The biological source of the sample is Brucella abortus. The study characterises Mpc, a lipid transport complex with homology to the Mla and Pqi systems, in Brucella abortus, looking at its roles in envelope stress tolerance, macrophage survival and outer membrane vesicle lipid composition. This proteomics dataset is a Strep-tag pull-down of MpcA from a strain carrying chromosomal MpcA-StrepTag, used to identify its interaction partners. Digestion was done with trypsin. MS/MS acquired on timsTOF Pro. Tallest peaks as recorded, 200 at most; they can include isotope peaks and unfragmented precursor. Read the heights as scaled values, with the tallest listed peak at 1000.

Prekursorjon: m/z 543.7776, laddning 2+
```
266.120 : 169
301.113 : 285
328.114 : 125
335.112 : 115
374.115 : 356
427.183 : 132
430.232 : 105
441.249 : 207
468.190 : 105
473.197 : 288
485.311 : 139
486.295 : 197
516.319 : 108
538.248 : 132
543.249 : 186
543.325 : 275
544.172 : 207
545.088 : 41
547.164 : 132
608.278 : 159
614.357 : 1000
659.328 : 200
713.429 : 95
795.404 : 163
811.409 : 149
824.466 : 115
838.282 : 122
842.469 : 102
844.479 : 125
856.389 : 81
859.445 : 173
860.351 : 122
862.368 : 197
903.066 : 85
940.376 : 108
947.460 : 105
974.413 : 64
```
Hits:
* DEEVAPVATR - 0.90
Modifications: none; Error: +4.9 ppm; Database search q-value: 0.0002; Protein match: Pole-organizing protein PopZ (BruAb1_0955, Q57DG7); Observed mass: 1085.541 Da
Fragment ions: 374.115: b3; 473.197: b4; 614.357: y6; 713.429: y7; 824.466: y8-H2O; 842.469: y8